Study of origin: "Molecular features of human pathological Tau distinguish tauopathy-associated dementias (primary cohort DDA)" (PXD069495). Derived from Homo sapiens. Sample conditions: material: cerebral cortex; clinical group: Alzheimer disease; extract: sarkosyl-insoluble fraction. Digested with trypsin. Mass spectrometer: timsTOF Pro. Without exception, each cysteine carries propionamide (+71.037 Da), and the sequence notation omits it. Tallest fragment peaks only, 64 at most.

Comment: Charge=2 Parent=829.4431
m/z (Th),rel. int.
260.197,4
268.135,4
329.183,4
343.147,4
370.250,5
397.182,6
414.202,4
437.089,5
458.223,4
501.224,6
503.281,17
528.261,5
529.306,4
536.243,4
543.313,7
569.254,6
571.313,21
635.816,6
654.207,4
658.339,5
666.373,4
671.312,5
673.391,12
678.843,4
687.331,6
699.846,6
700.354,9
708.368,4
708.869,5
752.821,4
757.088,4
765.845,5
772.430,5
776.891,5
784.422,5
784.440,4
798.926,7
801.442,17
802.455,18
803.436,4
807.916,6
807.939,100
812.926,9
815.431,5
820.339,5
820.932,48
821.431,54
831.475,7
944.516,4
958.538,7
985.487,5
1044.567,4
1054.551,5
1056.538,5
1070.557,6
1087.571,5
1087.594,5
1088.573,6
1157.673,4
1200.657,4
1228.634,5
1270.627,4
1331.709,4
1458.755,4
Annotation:
  260.197 y2+
  503.281 y4+
  673.391 y6+
  801.442 y7+
  958.538 y8+
  1087.571 y9+
  1200.657 y10+
  1458.755 y12+
  329.183 b3+
  458.223 b4+
  571.313 b5+
  700.354 b6+
  985.487 b8+
  1056.538 b9+
  1270.627 b11+
  635.816 b11++
  699.846 b12++
  784.422 y7-NH3+
  1070.557 y9-NH3+
  543.313 a5+
  820.932 parent-NH3++
  821.431 parent-NH3++ M+1
  1088.573 y9+ M+1
Shortlist:
#1 AKEELER(cit)QAVDQIK (fairly confident, 90%)
Formula: C70H120N20O26 | Precursor error: +2.0 ppm | Matched intensity: 46% | From protein: Ezrin (EZR, P15311) | Location: 399-412 | Order taken from the database: A1-K2, I13-K14